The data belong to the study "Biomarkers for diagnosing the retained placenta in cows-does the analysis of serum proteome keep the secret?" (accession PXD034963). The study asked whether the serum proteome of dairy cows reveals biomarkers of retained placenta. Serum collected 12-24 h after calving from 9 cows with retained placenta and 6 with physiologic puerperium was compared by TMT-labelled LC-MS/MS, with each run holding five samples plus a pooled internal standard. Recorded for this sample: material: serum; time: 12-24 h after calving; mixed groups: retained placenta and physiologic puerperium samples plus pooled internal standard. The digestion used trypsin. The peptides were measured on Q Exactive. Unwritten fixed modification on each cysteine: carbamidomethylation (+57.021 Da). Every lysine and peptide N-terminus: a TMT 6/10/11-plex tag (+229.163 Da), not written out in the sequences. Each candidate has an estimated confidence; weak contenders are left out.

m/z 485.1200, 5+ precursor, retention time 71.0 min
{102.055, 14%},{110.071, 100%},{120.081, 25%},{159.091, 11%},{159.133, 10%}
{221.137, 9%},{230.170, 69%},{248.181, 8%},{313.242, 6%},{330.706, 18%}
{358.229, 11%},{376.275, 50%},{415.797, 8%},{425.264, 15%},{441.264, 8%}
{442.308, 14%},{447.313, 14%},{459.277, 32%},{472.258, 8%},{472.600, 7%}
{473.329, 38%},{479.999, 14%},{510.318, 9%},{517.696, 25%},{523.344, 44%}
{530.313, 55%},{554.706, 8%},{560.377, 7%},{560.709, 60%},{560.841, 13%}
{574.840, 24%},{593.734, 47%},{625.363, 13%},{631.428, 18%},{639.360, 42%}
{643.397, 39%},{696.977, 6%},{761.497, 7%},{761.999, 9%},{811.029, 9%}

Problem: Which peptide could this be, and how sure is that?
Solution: {"QTALVELLKHKPK": "99%"}

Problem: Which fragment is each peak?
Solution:
102.055  imm E
110.071  imm H
230.170  whole tag
358.229  b1
376.275  y1
415.797  y3++
441.264  b2-H2O
442.308  y5+++
459.277  b2
473.329  y2
479.999  y6+++
517.696  y7+++
530.313  b3
560.709  y8+++
593.734  y9+++
631.428  y10+++
643.397  b4

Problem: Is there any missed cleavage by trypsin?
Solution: Missed sites: 1, after K9.

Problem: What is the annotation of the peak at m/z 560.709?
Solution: At m/z 560.709: y8+++, corresponding to the last 8 residues (ELLKHKPK), charge 3+.